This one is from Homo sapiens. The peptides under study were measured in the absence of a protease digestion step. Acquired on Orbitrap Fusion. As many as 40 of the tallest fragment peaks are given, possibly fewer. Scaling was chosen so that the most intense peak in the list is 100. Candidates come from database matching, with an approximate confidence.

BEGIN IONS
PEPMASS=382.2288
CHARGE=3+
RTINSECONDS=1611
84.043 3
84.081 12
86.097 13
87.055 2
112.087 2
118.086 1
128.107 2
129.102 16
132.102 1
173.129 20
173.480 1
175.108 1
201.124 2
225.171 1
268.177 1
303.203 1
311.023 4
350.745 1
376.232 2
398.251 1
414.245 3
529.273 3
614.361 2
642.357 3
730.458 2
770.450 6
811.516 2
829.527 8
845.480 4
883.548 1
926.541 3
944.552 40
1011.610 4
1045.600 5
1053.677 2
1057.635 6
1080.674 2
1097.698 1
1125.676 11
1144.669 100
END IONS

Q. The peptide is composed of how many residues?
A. Length: 10 residues.

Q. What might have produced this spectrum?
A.
#1 SLDERKIKGV [0.99]

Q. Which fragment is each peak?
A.
- imm. E-18, 84.043
- imm. K-17, 84.081
- imm. L/I, 86.097
- imm. R-17, 112.087
- y1, 118.086
- a2, 173.129
- y2, 175.108
- b2, 201.124
- y3, 303.203
- y6^2, 350.745
- ERK internal, 414.245
- DERK internal, 529.273
- y7-18, 811.516
- y7, 829.527
- y8-18, 926.541
- y8, 944.552
- y9, 1057.635
- prec, 1144.669

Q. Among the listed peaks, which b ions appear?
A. b2.